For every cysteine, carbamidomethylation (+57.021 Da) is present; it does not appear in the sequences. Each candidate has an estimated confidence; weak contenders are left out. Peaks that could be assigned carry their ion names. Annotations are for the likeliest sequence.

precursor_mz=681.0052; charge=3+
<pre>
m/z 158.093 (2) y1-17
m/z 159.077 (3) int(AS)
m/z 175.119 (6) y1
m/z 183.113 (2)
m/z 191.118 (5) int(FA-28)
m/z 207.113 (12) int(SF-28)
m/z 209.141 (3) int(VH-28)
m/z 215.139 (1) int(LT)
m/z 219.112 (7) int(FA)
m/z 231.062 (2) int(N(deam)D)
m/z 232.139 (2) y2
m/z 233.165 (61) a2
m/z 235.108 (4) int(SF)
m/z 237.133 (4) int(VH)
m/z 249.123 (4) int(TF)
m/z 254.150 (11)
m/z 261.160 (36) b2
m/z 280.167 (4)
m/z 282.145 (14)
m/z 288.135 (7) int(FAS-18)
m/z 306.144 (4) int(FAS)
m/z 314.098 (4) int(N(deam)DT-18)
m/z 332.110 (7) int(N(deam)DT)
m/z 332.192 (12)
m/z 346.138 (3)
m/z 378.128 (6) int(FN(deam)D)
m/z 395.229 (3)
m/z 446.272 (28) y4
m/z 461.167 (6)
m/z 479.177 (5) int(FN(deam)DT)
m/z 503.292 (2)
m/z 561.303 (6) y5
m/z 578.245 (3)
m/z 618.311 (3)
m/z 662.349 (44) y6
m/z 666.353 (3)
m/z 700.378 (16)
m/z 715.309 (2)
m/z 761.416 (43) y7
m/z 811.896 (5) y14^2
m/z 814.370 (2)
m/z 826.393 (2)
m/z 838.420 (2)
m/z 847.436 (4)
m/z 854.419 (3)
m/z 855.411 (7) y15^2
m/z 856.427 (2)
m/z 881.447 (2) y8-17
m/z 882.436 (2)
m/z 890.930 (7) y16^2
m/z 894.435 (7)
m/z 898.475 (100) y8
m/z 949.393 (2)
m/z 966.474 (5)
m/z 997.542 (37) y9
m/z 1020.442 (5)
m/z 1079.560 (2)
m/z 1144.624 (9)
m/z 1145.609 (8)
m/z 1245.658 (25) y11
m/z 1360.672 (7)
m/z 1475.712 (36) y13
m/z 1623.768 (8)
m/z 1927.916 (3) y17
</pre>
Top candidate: IFASFN(deam)DTFVHVTDLTGR (0.98)
Elemental formula: C93H137N23O29
Error: -0.7 ppm
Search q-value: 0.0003
Protein match: 40S ribosomal protein S14 (BJF96_g1594, A0A2J8EM92)
Protein positions: 33-50
Protein's organism: Verticillium dahliae
Precursor neutral mass: 2039.994 Da
Order not shown by the fragments: N6-D7, T8-F9, L15-T16

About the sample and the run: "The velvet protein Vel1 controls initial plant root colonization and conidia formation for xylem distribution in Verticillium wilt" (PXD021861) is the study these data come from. Species sampled: Verticillium dahliae JR2. Experimental condition: strain: JR2; material: mycelium; medium: potato dextrose medium; time: 72 h growth; extract: GFP-Trap affinity pull-down. Digestion was done with trypsin. Instrument of acquisition: Q Exactive HF. Processing: isotope clusters collapsed and converted to charge 1; other peaks left as measured.